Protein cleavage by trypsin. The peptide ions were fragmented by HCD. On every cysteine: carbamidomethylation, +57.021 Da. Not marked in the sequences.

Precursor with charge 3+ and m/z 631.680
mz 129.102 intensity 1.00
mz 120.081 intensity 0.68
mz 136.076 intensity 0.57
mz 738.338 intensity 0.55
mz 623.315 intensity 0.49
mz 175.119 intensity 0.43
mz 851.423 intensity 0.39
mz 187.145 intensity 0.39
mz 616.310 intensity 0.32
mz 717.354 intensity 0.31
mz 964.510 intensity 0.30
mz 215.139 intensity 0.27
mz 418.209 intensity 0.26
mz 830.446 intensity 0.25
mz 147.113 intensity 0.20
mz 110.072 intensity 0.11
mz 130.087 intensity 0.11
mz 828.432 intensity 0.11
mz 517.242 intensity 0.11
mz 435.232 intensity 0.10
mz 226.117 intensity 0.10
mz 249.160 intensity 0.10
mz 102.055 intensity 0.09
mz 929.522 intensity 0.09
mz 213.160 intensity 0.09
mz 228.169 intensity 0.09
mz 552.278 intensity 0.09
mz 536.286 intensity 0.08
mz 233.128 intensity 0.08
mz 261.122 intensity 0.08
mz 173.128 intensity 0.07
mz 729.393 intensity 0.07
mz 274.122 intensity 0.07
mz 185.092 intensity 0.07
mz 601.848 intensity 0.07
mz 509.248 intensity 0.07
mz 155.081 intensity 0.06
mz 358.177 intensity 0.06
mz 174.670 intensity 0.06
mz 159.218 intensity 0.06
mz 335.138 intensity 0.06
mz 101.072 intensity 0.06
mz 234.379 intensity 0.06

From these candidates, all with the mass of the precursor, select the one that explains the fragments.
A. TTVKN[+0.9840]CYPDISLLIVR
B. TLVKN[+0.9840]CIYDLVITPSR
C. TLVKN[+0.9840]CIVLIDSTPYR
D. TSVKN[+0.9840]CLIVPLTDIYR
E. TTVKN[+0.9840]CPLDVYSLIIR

Select C (TLVKN[+0.9840]CIVLIDSTPYR). Matched b and y ions by option: 1 for A, 4 for B, 11 for C, 1 for D and 1 for E.

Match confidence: confident, 99%
Fragment matches:
imm(Y) 136.076
y1+ 175.119
a2+ 187.145
int. LV 213.160
b2+ 215.139
int. VK 228.169
int. PY-CO 233.128
int. PY 261.122
int. CI 274.122
y3-NH3+ 418.209
y3+ 435.232
int. KN[+0.9840]CI 517.242
y4+ 536.286
y5+ 623.315
b6+ 717.354
y6+ 738.338
b7+ 830.446
y7+ 851.423
b8+ 929.522
y8+ 964.510